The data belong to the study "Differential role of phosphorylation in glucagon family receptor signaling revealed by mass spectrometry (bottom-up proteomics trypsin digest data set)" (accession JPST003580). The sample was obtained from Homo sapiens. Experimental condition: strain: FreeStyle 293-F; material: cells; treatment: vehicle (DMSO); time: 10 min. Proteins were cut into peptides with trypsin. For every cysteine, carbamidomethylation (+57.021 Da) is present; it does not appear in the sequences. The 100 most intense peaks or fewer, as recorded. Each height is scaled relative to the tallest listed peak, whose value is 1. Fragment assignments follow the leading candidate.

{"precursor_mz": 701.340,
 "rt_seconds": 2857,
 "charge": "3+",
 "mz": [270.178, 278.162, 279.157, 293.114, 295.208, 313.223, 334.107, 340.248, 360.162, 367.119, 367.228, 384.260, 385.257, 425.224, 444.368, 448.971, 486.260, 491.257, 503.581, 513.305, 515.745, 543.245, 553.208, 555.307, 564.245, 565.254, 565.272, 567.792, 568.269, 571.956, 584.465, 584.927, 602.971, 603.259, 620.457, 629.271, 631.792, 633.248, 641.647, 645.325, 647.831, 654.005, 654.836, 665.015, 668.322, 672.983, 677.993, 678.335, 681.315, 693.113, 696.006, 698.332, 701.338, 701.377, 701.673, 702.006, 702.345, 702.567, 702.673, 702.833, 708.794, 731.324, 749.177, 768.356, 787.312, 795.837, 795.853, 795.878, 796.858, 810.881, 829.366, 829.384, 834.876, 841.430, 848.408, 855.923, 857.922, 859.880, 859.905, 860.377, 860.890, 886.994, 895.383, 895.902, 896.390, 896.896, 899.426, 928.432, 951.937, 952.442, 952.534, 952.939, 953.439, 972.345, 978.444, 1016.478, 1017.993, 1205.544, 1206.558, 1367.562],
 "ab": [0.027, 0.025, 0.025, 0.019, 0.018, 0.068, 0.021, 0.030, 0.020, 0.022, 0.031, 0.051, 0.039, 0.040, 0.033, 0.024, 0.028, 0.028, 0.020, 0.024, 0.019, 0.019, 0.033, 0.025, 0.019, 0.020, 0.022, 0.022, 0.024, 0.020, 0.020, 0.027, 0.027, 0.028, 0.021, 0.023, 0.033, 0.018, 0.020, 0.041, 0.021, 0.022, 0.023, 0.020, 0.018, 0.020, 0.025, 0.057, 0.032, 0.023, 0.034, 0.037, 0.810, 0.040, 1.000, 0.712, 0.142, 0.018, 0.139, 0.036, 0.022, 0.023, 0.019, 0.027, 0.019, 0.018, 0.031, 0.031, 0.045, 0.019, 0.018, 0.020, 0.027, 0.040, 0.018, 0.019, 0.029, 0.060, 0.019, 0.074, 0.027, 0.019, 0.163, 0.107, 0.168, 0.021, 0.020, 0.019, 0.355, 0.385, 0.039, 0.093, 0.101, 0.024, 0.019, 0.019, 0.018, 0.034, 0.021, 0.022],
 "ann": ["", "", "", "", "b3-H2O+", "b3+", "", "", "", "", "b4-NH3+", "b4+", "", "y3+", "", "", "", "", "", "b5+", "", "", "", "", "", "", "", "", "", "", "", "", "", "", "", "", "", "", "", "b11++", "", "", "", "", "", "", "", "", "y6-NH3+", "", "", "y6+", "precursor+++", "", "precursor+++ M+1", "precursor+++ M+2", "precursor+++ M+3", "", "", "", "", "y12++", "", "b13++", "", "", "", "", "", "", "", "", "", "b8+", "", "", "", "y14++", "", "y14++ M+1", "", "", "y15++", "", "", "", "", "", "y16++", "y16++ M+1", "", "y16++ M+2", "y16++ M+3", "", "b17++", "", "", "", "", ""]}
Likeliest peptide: AKLAEQAERYEDMAAFMK (confidence 99%)
Theoretical neutral mass: 2100.9972 Da
Bond coverage: 11 of 17
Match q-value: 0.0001
Precursor neutral mass: 2100.998 Da